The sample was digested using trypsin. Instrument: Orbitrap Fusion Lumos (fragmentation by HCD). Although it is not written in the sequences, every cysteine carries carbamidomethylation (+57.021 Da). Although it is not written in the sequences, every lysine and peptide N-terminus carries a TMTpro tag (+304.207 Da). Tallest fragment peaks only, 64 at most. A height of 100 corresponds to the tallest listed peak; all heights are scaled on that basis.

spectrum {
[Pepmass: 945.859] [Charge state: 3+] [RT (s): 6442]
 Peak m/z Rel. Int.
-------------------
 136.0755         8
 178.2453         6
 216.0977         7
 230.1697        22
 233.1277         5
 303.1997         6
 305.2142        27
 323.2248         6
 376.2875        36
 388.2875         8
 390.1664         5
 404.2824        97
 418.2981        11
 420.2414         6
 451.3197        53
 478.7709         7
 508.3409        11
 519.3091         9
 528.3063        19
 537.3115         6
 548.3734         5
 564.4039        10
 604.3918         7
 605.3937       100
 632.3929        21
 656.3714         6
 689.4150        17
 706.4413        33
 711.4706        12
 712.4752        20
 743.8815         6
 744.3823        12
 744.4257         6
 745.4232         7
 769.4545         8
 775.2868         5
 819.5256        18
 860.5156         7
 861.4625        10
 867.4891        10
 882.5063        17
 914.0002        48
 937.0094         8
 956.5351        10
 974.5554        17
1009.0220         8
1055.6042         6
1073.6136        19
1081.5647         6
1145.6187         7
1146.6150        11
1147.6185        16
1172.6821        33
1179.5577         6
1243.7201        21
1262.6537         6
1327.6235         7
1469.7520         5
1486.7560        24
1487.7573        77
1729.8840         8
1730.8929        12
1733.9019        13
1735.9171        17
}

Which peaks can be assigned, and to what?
[(451.3197, "y1"), (508.3409, "y2"), (605.3937, "y3"), (303.1997, "y3^2+"), (706.4413, "y4"), (819.5256, "y5"), (420.2414, "b1"), (519.3091, "b2"), (632.3929, "b3"), (689.4150, "b4"), (974.5554, "b7"), (1073.6136, "b8"), (1172.6821, "b9"), (1243.7201, "b10"), (956.5351, "b7-H2O"), (1055.6042, "b8-H2O"), (305.2142, "intact tag")]

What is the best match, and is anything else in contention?
1. DVLGPSTVVANSDESQLLTPGK [99%]